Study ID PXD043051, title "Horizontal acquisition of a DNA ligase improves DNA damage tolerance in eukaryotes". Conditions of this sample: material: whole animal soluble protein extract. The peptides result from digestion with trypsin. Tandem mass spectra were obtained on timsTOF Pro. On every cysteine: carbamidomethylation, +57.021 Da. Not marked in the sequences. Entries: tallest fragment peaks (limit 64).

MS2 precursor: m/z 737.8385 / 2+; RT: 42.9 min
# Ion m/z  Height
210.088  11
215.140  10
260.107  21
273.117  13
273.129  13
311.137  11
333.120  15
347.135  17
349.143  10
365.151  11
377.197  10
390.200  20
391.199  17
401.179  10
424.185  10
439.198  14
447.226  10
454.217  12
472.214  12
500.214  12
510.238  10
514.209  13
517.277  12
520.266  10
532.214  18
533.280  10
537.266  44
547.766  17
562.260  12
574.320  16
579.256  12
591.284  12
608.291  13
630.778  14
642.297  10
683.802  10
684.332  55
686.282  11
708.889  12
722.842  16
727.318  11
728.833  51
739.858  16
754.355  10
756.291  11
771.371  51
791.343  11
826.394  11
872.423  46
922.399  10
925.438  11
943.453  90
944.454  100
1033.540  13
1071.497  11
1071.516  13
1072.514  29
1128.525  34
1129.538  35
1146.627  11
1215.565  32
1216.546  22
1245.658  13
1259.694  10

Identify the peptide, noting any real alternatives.
AGM[+15.9949]AGQATSFFNEK
Confidence: almost certain

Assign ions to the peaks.
y3	390.200
y4	537.266
y5	684.332
y6	771.371
y7	872.423
y8	943.453
y9	1071.516
y10	1128.525
b4	347.135
b6	532.214
b9	791.343
y6-NH3	754.355
y8-H2O	925.438
y11-H2O++	591.284
b6-H2O	514.209
b8-H2O	686.282
p-H2O++	728.833
y8 isotope	944.454

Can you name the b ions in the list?
b4, b6 and b9.

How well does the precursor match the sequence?
The error is +4.5 ppm relative to the theoretical m/z of 737.8352.

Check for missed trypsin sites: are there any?
The peptide contains none.